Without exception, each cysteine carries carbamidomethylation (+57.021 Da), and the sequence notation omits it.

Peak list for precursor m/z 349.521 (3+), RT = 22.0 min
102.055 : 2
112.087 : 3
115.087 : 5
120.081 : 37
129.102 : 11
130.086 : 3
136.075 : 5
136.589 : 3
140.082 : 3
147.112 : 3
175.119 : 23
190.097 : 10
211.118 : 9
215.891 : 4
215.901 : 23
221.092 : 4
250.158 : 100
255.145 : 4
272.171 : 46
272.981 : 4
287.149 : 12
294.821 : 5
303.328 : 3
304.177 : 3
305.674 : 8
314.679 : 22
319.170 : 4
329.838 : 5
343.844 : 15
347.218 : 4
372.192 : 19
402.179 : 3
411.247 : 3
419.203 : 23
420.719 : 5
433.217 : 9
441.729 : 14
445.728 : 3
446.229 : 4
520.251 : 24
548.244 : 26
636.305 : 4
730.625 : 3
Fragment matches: {"250.158": "y4++", "272.171": "y2", "120.081": "immonium F", "548.244": "b4", "520.251": "a4", "175.119": "y1", "419.203": "b3", "314.679": "y5++", "372.192": "y6++", "343.844": "precursor-NH3+++", "441.729": "y7-NH3++", "287.149": "b2-NH3", "305.674": "y5-H2O++", "255.145": "y2-NH3", "411.247": "y3-NH3", "136.589": "y2++", "304.177": "b2", "402.179": "b3-NH3", "112.087": "immonium R-NH3", "102.055": "immonium E"}
Best match: FRDEARPR
ID confidence: 99%
Modified residues: none
Formula: C44H71N17O13
Backbone bonds with an ion: 5 of 7
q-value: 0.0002
Neutral mass: 1045.541 Da
Order not fixed by the main ion series: F1-R2, A5-R6

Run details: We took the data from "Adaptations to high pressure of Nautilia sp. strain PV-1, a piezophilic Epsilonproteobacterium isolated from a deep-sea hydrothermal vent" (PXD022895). In terms of species, the sample is from Nautilia sp. PV-1. Experimental condition: strain: PV-1; material: cells; genome: NZ_CP026530. enzyme=trypsin. Run on Q Exactive HF.